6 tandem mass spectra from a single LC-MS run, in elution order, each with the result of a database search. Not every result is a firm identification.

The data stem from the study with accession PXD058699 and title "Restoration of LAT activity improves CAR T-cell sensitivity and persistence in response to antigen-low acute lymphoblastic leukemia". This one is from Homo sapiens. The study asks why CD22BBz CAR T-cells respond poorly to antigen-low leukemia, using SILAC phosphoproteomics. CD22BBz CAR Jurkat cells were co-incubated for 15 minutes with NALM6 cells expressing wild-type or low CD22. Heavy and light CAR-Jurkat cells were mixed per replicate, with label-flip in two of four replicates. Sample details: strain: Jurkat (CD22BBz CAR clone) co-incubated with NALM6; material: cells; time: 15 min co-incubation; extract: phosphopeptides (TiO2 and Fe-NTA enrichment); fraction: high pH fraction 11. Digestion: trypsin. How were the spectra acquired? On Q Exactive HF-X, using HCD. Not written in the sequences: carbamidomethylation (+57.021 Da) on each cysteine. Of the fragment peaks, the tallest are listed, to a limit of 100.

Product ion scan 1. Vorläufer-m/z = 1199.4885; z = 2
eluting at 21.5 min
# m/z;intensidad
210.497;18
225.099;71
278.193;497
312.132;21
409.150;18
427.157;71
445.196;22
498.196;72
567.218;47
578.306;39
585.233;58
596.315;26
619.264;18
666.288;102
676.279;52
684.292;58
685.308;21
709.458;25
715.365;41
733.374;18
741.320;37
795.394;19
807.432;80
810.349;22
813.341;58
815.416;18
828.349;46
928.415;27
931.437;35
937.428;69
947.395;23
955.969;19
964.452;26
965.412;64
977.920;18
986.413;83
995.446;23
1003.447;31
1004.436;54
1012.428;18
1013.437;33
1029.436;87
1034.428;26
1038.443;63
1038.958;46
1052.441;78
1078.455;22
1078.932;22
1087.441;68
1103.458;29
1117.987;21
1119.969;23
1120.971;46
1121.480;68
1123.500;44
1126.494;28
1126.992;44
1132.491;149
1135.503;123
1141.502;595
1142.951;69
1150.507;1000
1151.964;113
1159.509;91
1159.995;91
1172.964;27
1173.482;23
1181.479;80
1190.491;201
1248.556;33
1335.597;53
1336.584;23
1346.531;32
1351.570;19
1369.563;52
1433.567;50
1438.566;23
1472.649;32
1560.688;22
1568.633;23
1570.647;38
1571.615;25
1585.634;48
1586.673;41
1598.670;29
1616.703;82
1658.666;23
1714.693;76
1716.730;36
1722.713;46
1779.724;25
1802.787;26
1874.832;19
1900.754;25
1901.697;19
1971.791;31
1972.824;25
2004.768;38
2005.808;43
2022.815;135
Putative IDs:
1. SHSDASVGSHSSTESEHGSSS(ph)PR(+6) (high)
Labelled peaks: 278.193: y2 | 445.196: y3 | 619.264: y5 | 676.279: y6 | 813.341: y7 | 1346.531: y12 | 1433.567: y13 | 1570.647: y14 | 1714.693: y16 | 1900.754: y18 | 1971.791: y19 | 986.413: y19²⁺ | 1087.441: y21²⁺ | 225.099: b2 | 312.132: b3 | 427.157: b4 | 498.196: b5 | 585.233: b6 | 684.292: b7 | 741.320: b8 | 828.349: b9 | 965.412: b10 | 1052.441: b11 | 1369.563: b14 | 1585.634: b16 | 1722.713: b17 | 1779.724: b18 | 578.306: y6-H3PO4 | 715.365: y7-H3PO4 | 931.437: y9-H3PO4 | 1248.556: y12-H3PO4 | 1335.597: y13-H3PO4 | 1472.649: y14-H3PO4 | 1616.703: y16-H3PO4 | 1802.787: y18-H3PO4 | 937.428: y19-H3PO4²⁺ | 1038.443: y21-H3PO4²⁺ | 1078.455: y21-H2O²⁺ | 1078.932: y21-NH3²⁺ | 409.150: b4-H2O | 567.218: b6-H2O | 666.288: b7-H2O | 810.349: b9-H2O | 947.395: b10-H2O | 1034.428: b11-H2O | 1121.480: b12-H2O | 1351.570: b14-H2O | 1438.566: b15-H2O | 2022.815: b21-H3PO4 | 1150.507: precursor-H3PO4²⁺ | 1190.491: precursor-H2O²⁺

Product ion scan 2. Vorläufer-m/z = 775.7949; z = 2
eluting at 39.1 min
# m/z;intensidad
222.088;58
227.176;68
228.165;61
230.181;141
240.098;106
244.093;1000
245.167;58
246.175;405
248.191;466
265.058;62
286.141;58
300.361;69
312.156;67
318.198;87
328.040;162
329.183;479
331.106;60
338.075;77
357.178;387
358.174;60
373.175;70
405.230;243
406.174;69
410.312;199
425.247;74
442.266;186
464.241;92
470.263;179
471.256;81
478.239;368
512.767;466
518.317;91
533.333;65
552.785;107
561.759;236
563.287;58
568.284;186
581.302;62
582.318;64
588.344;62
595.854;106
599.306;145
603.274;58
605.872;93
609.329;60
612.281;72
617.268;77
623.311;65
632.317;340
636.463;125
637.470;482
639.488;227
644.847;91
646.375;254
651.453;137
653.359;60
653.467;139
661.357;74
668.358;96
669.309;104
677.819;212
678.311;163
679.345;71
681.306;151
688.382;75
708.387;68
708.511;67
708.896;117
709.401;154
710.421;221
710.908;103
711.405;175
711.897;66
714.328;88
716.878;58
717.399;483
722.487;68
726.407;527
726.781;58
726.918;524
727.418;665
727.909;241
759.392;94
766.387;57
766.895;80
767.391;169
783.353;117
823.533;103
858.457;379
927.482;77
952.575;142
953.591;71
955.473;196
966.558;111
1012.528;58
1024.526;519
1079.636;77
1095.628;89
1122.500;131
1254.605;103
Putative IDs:
1. S(ph)CTPS(ph)PDQISHR(+6) (fairly high)
2. SCT(ph)PS(ph)PDQISHR(+6) (very low)
Labelled peaks (first sequence): 318.198: y2 | 405.230: y3 | 518.317: y4 | 646.375: y5 | 858.457: y7 | 1122.500: y9 | 561.759: y9²⁺ | 612.281: y10²⁺ | 328.040: b2 | 927.482: y8-H3PO4 | 464.241: y8-H3PO4²⁺ | 1024.526: y9-H3PO4 | 512.767: y9-H3PO4²⁺ | 563.287: y10-H3PO4²⁺ | 603.274: y10-H2O²⁺ | 331.106: b3-H3PO4

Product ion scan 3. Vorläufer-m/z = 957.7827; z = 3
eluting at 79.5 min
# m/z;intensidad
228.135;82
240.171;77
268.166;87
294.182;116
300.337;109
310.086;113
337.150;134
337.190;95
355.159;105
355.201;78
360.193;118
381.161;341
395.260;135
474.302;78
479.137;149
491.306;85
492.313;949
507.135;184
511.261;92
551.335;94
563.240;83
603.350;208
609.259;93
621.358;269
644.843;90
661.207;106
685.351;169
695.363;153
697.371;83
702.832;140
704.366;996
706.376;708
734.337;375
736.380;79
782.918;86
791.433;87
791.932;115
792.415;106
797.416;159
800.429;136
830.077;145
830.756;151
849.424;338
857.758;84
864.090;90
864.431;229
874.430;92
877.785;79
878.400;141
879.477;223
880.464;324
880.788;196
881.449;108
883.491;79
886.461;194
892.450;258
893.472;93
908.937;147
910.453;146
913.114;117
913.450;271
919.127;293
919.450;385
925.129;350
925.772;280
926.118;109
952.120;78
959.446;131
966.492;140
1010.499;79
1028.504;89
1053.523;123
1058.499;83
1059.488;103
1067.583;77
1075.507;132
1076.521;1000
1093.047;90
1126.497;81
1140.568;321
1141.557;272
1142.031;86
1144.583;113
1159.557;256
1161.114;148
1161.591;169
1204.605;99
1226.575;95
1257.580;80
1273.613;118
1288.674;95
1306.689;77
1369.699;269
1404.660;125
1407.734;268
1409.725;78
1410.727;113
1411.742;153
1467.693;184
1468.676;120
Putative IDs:
1. S(ph)PTSPSHLTHFK(+4)PLT(ph)PDQDEPPFK(+4) (medium)
2. SPTS(ph)PSHLTHFK(+4)PLT(ph)PDQDEPPFK(+4) (very low)
Labelled peaks (first sequence): 395.260: y3 | 492.313: y4 | 621.358: y5 | 736.380: y6 | 864.431: y7 | 1076.521: y9 | 1467.693: y12 | 734.337: y12²⁺ | 1161.591: y19²⁺ | 563.240: b10²⁺ | 1404.660: b12 | 702.832: b12²⁺ | 474.302: y4-H2O | 603.350: y5-H2O | 1058.499: y9-H2O | 1059.488: y9-NH3 | 1159.557: y10-H3PO4 | 1369.699: y12-H3PO4 | 685.351: y12-H3PO4²⁺ | 893.472: y15-H3PO4²⁺ | 1161.114: y20-H3PO4²⁺ | 355.159: b4-H3PO4 | 1306.689: b12-H3PO4 | 849.424: b15-H3PO4²⁺ | 925.129: precursor-H3PO4³⁺ | 952.120: precursor-NH3³⁺

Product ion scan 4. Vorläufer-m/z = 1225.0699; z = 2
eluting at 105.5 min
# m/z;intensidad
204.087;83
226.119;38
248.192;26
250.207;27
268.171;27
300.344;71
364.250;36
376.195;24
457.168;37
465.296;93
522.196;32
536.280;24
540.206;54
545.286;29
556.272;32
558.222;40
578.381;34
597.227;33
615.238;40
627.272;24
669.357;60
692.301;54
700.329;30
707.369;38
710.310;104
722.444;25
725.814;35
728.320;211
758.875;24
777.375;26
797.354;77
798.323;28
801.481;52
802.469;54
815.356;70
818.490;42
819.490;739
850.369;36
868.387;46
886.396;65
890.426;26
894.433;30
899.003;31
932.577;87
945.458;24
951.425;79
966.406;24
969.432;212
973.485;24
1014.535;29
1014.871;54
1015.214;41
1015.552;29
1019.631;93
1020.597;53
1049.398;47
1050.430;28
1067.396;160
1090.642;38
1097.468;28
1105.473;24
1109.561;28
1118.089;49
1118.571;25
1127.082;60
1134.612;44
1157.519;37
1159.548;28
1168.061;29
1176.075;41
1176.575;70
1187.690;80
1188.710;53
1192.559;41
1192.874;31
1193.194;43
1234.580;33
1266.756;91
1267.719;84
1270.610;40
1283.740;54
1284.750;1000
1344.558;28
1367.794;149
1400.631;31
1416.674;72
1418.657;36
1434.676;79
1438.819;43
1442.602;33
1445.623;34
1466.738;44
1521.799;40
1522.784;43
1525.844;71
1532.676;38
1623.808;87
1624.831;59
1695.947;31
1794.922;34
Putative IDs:
1. GDGGS(ph)TTGLSAT(ph)PPASLPGSLTNVK(+4) (medium)
2. GDGGST(ph)TGLSAT(ph)PPASLPGSLTNVK(+4) (very low)
3. GDGGSTT(ph)GLSAT(ph)PPASLPGSLTNVK(+4) (very low)
Labelled peaks (first sequence): 250.207: y2 | 364.250: y3 | 465.296: y4 | 578.381: y5 | 722.444: y7 | 819.490: y8 | 932.577: y9 | 1090.642: y11 | 1187.690: y12 | 1284.750: y13 | 801.481: y8-H2O | 802.469: y8-NH3 | 1267.719: y13-NH3 | 1367.794: y14-H3PO4 | 1438.819: y15-H3PO4 | 1525.844: y16-H3PO4 | 1695.947: y18-H3PO4 | 899.003: y19-H3PO4²⁺ | 457.168: b6-H3PO4 | 558.222: b7-H3PO4 | 615.238: b8-H3PO4 | 728.320: b9-H3PO4 | 815.356: b10-H3PO4 | 886.396: b11-H3PO4 | 1067.396: b12-H3PO4 | 1532.676: b17-H3PO4 | 1176.075: precursor-H3PO4²⁺ | 1176.575: precursor-H3PO4²⁺ M+1

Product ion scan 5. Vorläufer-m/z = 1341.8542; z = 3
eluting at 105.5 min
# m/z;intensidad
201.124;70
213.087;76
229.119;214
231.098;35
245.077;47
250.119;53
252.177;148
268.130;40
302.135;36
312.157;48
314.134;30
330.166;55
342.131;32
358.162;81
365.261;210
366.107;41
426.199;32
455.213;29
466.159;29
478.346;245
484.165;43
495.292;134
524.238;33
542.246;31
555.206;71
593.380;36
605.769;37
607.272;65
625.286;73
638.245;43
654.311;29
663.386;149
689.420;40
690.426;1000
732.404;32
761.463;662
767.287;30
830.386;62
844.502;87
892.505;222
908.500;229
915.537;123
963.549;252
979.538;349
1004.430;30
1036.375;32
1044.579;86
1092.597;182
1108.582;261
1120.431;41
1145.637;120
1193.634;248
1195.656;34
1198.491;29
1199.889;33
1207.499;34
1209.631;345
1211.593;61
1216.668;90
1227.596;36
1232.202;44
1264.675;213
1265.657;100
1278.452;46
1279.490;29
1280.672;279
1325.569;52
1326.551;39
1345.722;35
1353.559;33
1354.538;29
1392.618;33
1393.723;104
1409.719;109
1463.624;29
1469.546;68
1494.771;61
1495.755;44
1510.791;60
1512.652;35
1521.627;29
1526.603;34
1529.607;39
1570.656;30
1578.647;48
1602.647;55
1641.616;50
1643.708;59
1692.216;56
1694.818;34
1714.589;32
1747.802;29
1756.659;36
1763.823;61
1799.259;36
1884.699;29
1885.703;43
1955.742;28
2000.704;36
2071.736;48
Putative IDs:
1. IDEPSTPY(ph)HSMMGDDEDACS(ph)DTEATEAM(ox)APDILAR(+6) (low)
2. IDEPST(ph)PYHSMMGDDEDACS(ph)DTEATEAM(ox)APDILAR(+6) (very low)
3. IDEPSTPY(ph)HSMMGDDEDACSDT(ph)EATEAM(ox)APDILAR(+6) (very low)
Labelled peaks (first sequence): 252.177: y2 | 365.261: y3 | 478.346: y4 | 593.380: y5 | 690.426: y6 | 761.463: y7 | 908.500: y8 | 979.538: y9 | 1108.582: y10 | 1209.631: y11 | 1280.672: y12 | 1409.719: y13 | 1955.742: y34²⁺ | 229.119: b2 | 358.162: b3 | 455.213: b4 | 542.246: b5 | 1120.431: b9 | 1469.546: b12 | 1641.616: b14 | 2000.704: b17 | 2071.736: b18 | 1036.375: b18²⁺ | 1199.889: b20²⁺ | 844.502: y8-CH4SO | 915.537: y9-CH4SO | 1044.579: y10-CH4SO | 1216.668: y12-CH4SO | 1694.818: y16-H3PO4 | 524.238: b5-H2O | 625.286: b6-H2O | 201.124: a2 | 330.166: a3 | 213.087: PD internal | 231.098: TE internal | 245.077: DE internal | 302.135: TEA internal | 314.134: EPS internal | 342.131: DEP internal

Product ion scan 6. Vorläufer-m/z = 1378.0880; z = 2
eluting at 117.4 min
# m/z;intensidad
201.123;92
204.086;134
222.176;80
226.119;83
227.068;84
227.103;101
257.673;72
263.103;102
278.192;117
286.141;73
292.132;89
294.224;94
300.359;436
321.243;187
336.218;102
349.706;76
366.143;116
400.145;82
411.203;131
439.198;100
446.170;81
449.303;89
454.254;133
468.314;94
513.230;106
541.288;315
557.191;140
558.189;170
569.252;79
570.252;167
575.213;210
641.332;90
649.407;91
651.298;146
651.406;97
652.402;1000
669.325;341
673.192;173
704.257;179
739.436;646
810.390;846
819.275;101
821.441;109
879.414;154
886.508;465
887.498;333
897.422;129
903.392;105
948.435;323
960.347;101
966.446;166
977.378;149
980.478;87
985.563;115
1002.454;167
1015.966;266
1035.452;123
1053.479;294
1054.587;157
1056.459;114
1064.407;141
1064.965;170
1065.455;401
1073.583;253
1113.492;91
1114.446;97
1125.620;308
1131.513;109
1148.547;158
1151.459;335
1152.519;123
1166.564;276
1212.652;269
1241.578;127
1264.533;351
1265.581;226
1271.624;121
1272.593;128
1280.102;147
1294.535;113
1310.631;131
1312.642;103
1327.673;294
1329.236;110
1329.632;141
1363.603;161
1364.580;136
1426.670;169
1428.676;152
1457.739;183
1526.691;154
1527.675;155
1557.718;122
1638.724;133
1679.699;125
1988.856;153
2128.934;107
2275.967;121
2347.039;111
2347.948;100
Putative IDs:
1. S(ph)ESGGLGVSM(ox)VEYVLSSS(ph)PGDSCLR(+6) (low)
2. S(ph)ESGGLGVSM(ox)VEYVLSS(ph)SPGDSCLR(+6) (very low)
3. SES(ph)GGLGVSM(ox)VEYVLSSS(ph)PGDSCLR(+6) (very low)
Labelled peaks (first sequence): 294.224: y2 | 454.254: y3 | 541.288: y4 | 810.390: y7 | 977.378: y8 | 1064.407: y9 | 1151.459: y10 | 1264.533: y11 | 1363.603: y12 | 1526.691: y13 | 1988.856: y17 | 879.414: y8-H3PO4 | 960.347: y8-NH3 | 966.446: y9-H3PO4 | 1053.479: y10-H3PO4 | 1166.564: y11-H3PO4 | 1428.676: y13-H3PO4 | 1557.718: y14-H3PO4 | 1035.452: y18-H2O²⁺ | 400.145: b5-H3PO4 | 513.230: b6-H3PO4 | 570.252: b7-H3PO4 | 669.325: b8-H3PO4 | 903.392: b10-H3PO4 | 1002.454: b11-H3PO4 | 1131.513: b12-H3PO4